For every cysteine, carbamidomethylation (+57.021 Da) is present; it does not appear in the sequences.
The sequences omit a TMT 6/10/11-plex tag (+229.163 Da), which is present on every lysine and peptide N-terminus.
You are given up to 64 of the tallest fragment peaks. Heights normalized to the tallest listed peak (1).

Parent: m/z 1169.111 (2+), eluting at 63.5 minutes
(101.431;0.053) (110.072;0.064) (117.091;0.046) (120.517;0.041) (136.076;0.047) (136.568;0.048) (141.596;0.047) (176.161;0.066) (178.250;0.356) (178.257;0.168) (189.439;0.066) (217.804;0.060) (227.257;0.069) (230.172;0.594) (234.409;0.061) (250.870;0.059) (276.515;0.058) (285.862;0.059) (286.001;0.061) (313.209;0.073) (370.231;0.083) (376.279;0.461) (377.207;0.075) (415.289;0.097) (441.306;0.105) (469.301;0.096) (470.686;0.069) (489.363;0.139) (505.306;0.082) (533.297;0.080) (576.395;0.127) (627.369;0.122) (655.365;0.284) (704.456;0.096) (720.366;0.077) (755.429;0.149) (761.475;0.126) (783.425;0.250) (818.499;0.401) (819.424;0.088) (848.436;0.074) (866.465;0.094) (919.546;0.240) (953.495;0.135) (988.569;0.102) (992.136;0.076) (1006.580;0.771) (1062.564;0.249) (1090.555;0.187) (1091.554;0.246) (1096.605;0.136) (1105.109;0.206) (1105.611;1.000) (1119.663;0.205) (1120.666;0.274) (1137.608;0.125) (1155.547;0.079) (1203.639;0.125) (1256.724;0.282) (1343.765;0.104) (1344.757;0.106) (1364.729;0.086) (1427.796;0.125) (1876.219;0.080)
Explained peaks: 110.072 is imm H | 230.172 is intact tag | 370.231 is b2-64 | 376.279 is y1 | 377.207 is b1 | 469.301 is b3-64 | 489.363 is y2 | 505.306 is a3 | 533.297 is b3 | 576.395 is y3 | 655.365 is b5-64 | 704.456 is y5 | 761.475 is y6 | 783.425 is b6-64 | 818.499 is y7 | 919.546 is y8 | 988.569 is y9-18 | 1006.580 is y9 | 1119.663 is y10 | 1120.666 is y10 iso1 | 1256.724 is y11 | 1343.765 is y12 | 1344.757 is y12 iso1
Call: M[+15.9949]GVGEQM[+15.9949]SHISTGGGASLK
Match confidence: almost certain, 99%
PTMs: oxidation on M1 and oxidation on M7 | Elemental formula: C91[13C]8H167N25[15N]2O33S2 | Backbone bonds with an ion: 13 of 18 | Taxon: Desulfitobacterium hafniense

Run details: Species: Desulfitobacterium hafniense DCB-2. Experimental condition: strain: DCB-2; material: cells; extract: OFF-Gel peptide fraction; fraction: 09. For digestion, trypsin was used. Acquired on Orbitrap Fusion Lumos with HCD.